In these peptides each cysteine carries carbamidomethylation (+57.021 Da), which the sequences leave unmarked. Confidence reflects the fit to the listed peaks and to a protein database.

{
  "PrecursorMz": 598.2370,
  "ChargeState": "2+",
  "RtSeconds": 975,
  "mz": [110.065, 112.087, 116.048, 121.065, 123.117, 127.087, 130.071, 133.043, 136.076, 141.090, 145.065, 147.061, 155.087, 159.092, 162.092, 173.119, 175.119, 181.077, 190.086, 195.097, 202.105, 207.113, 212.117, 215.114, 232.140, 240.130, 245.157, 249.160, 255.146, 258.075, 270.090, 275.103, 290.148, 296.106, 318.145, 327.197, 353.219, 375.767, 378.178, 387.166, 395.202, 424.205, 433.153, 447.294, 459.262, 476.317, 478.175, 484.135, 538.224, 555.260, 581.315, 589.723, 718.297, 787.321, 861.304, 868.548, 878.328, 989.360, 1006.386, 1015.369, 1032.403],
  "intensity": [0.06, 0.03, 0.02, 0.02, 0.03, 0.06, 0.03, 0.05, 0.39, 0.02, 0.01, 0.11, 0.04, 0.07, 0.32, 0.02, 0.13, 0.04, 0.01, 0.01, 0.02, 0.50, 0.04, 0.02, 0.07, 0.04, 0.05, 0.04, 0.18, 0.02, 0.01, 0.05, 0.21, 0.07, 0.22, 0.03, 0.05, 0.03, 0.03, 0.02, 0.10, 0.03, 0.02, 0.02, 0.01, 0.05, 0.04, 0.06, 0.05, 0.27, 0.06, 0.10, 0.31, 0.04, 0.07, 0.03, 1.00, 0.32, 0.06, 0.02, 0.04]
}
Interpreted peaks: 175.119 y1, 232.140 y2, 395.202 y3, 718.297 y5, 878.328 y6, 1006.386 y7, 190.086 b1, 318.145 b2, 478.175 b3, 215.114 y2-17, 378.178 y3-17, 861.304 y6-17, 989.360 y7-17, 162.092 a1, 290.148 a2, 589.723 precursor-17^2, 484.135 int(CYC), 112.087 imm. R-17, 133.043 imm. C(cam), 136.076 imm. Y
Best match: (+26)-YQCYCYGR
Estimated confidence: 0.90
Next best: -
Theoretical neutral mass: 1194.4587 Da
Precursor mass error: +0.7 ppm
Explained intensity: 60%
Cleavages seen: 6 of 7
From protein: Fibronectin (FN1, P02751)
Organism: Homo sapiens
Stretches of unproven order: Y4-C5

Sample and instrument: Organism(s): Homo sapiens. The sample: material: amniotic fluid. Digest: trypsin. MS instrument: Orbitrap Exploris 480.